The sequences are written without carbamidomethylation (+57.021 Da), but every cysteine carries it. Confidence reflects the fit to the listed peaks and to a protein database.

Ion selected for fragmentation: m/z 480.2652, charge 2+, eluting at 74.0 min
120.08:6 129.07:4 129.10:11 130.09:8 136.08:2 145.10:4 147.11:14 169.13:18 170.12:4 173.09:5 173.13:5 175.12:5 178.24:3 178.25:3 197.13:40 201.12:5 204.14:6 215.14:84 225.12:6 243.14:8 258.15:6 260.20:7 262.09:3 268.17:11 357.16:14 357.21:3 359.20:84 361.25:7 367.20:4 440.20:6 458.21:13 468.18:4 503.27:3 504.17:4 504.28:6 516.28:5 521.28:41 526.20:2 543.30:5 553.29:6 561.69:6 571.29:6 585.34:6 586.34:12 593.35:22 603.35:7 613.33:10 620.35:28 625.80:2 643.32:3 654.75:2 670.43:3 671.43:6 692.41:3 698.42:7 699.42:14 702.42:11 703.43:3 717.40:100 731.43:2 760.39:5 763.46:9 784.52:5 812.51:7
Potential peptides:
#1 EIPVCTLK - 99%
Calculated monoisotopic mass: 958.5158 Da | Error: +0.1 ppm | Share of listed intensity explained: 66% | Bond coverage: 6 of 7 | From protein: E1 ubiquitin-activating enzyme (uba-1, Q27481) | Location: 677-684 | Organism: Caenorhabditis elegans | Neutral mass: 958.516 Da | Stretches of unproven order: E1-I2
Assignments: 129.10 is y1-H2O, 130.09 is y1-NH3, 147.11 is y1, 169.13 is int PV-CO, 197.13 is int PV, 215.14 is a2, 225.12 is b2-H2O, 243.14 is b2, 260.20 is y2, 262.09 is int CT, 357.16 is int PVC, 359.20 is y6++, 361.25 is y3, 458.21 is int PVCT, 503.27 is y4-H2O, 521.28 is y4, 571.29 is int PVCTL, 620.35 is y5, 717.40 is y6

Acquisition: Sample: Caenorhabditis elegans. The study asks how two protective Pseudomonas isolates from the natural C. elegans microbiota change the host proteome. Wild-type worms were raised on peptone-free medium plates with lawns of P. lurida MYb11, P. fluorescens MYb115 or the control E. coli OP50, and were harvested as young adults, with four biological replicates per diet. The sample: material: whole body; genotype: wild type; treatment: Pseudomonas lurida MYb11; time: 12 h post L4 (young adult); medium: peptone-free medium plates. Digestion of the proteins employed trypsin. Instrument: Orbitrap Fusion Lumos; fragmentation: HCD.